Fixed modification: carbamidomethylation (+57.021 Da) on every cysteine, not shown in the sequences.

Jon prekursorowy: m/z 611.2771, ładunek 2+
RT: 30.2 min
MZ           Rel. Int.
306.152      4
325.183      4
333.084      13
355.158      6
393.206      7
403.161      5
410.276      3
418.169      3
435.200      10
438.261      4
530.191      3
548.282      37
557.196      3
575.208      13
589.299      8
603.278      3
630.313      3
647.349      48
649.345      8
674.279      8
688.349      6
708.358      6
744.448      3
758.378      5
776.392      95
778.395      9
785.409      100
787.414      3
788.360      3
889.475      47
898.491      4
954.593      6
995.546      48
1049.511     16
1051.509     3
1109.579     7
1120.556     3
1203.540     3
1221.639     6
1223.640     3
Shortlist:
1. GDCLEVLEMR (prob. 99%)
Modifications: only the fixed ones | Precursor mass error: -10.9 ppm | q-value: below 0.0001 | Protein match: sphingolipid C(9)-methyltransferase (PDIGIT_LOCUS14685, A0A9W4UW77) | Location: 157-166 | Organism: Periconia digitata | Order not fixed by the main ion series: G1-D2, E8-R10
Matched peaks: 333.084 -> b3, 403.161 -> int CLE, 418.169 -> y3-NH3, 435.200 -> y3, 548.282 -> y4, 557.196 -> b5-H2O, 575.208 -> b5, 647.349 -> y5, 674.279 -> b6, 758.378 -> y6-H2O, 776.392 -> y6, 889.475 -> y7, 1049.511 -> y8

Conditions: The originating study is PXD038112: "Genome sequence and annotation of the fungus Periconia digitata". The sample comes from Periconia digitata. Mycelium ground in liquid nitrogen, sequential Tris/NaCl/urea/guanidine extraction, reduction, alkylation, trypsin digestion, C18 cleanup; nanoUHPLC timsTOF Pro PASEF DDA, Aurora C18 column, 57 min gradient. Sample conditions: strain: Y3 (CNCM I-4278); material: mycelium. The peptides result from digestion with trypsin. The mass spectrometer was timsTOF Pro.